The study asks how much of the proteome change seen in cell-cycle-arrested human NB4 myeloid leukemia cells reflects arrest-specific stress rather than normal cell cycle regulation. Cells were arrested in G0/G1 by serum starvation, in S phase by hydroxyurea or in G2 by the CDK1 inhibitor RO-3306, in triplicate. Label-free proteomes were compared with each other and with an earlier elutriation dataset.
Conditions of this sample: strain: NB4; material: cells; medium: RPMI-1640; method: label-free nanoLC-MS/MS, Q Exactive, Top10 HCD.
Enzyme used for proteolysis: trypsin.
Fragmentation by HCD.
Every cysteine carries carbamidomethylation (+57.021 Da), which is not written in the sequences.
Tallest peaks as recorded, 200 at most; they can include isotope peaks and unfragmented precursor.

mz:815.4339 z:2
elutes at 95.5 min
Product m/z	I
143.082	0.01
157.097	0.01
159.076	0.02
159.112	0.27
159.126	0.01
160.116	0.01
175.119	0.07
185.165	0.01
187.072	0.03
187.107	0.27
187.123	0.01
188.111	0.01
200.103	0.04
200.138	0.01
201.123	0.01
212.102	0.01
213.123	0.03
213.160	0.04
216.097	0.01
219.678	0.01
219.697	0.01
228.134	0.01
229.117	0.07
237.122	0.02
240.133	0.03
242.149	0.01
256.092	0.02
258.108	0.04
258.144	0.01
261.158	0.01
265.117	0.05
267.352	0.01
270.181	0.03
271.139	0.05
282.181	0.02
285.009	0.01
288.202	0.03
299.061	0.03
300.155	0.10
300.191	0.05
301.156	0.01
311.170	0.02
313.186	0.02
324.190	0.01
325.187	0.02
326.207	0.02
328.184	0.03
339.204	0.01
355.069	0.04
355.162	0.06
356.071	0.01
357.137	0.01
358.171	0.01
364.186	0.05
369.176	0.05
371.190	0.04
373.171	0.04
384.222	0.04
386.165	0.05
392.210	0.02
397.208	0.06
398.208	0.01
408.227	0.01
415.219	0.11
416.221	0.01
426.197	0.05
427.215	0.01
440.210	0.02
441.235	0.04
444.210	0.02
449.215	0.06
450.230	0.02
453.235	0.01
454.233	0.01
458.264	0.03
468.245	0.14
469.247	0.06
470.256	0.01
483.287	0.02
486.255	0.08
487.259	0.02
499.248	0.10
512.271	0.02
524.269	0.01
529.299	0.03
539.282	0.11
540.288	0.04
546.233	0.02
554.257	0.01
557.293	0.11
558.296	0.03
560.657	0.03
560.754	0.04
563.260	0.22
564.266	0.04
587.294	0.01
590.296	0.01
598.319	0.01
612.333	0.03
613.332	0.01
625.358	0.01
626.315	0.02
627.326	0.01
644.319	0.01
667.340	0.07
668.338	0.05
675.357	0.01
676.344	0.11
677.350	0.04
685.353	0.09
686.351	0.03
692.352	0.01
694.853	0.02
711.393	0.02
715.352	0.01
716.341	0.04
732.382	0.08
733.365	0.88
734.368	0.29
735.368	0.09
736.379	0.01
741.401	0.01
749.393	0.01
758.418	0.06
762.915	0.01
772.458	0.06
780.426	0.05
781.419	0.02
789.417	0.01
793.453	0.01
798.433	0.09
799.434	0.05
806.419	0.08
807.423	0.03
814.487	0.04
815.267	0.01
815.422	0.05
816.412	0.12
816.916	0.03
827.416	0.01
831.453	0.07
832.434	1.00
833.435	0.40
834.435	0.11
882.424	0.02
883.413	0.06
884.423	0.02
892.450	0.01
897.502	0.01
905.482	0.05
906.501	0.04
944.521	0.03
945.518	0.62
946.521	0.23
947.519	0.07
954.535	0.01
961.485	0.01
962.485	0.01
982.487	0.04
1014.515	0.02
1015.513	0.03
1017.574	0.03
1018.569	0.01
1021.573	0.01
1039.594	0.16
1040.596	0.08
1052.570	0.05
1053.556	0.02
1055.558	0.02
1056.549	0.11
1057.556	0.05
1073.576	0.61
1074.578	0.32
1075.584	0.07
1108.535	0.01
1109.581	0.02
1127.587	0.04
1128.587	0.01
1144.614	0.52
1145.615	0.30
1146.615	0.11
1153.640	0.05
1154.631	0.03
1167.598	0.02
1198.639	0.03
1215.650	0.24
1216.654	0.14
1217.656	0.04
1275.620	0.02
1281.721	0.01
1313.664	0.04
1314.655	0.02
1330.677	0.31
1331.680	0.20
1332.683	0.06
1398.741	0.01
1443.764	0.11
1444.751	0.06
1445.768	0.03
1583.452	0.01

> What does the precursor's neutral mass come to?
Take the m/z, subtract 1.00728, multiply what remains by 2, and you get 1628.853 Da.

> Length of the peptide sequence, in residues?
A total of 15 residues.

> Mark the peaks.
175.119 y1, 288.202 y2, 563.260 y4, 676.344 y5, 733.365 y6, 832.434 y7, 945.518 y8, 1073.576 y9, 1144.614 y10, 1215.650 y11, 1330.677 y12, 1443.764 y13, 187.107 b2, 300.191 b3, 415.219 b4, 486.255 b5, 557.293 b6, 685.353 b7, 798.433 b8, 897.502 b9, 546.233 y4-17, 716.341 y6-17, 1056.549 y9-17, 1127.587 y10-17, 762.915 y14-18^2, 282.181 b3-18, 397.208 b4-18, 468.245 b5-18, 539.282 b6-18, 667.340 b7-18, 780.426 b8-18, 159.112 a2, 458.264 a5, 529.299 a6, 143.082 int(AA), 157.097 int(VG), 159.076 int(DA-28), 185.165 int(VL-28), 187.072 int(DA), 200.103 int(AQ), 201.123 int(LD-28), 213.160 int(VL), 229.117 int(LD), 242.149 int(QI), 258.108 int(DAA), 270.181 int(IVG), 271.139 int(AAQ), 300.155 int(LDA), 313.186 int(AQI), 328.184 int(VLD), 371.190 int(LDAA), 384.222 int(AAQI), 386.165 int(DAAQ), 160.116 a2 iso1, 188.111 b2 iso1, 301.156 int(LDA) iso1, 398.208 b4-18 iso1, 416.221 b4 iso1, 469.247 b5-18 iso1, 487.259 b5 iso1, 540.288 b6-18 iso1, 558.296 b6 iso1, 564.266 y4 iso1, 668.338 b7-18 iso1, 677.350 y5 iso1, 686.351 b7 iso1, 734.368 y6 iso1, 735.368 y6 iso2, 799.434 b8 iso1, 833.435 y7 iso1, 834.435 y7 iso2, 946.521 y8 iso1, 947.519 y8 iso2, 1057.556 y9-17 iso1, 1074.578 y9 iso1, 1075.584 y9 iso2, 1128.587 y10-17 iso1, 1145.615 y10 iso1, 1146.615 y10 iso2, 1216.654 y11 iso1, 1217.656 y11 iso2, 1331.680 y12 iso1, 1332.683 y12 iso2

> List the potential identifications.
SVLDAAQIVGLN[Deamidated]CLR 99%

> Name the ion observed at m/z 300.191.
Identity of m/z 300.191: b3 - the first 3 residues (SVL), charge 1+.